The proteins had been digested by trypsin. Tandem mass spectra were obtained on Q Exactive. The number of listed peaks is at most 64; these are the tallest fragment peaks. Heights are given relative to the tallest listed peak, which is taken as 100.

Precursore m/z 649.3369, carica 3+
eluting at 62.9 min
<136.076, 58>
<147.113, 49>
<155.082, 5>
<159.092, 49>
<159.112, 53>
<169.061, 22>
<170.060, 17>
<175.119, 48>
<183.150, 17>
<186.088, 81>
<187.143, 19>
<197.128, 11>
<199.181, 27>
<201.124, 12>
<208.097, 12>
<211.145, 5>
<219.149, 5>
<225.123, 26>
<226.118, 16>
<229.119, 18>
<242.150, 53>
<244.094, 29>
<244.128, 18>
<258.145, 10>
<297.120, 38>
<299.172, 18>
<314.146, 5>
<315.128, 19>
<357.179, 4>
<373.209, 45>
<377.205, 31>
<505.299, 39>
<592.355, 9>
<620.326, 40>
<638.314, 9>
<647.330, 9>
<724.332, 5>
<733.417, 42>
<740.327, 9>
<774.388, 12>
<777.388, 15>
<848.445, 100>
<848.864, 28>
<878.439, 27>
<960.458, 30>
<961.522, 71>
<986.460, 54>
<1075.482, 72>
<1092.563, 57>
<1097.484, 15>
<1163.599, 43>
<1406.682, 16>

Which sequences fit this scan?
LQGQIDQAMIDLDKTEK
Estimated confidence: 0.99

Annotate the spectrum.
y1 = 147.113; b2-NH3 = 225.123; b2 = 242.150; y2-H2O = 258.145; b3 = 299.172; QGQ internal = 314.146; DQA internal = 315.128; QID internal = 357.179; y3 = 377.205; y4 = 505.299; y5 = 620.326; b6-NH3 = 638.314; y6 = 733.417; y7 = 848.445; y8 = 961.522; y9 = 1092.563; y10 = 1163.599; y12 = 1406.682

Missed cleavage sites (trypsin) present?
The sequence shows 1: after K14.

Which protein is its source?
Cytosolic enolase 3 (ENO3, Q9ZW34), residues 128 to 144 (other genes whose proteins hold it: 2).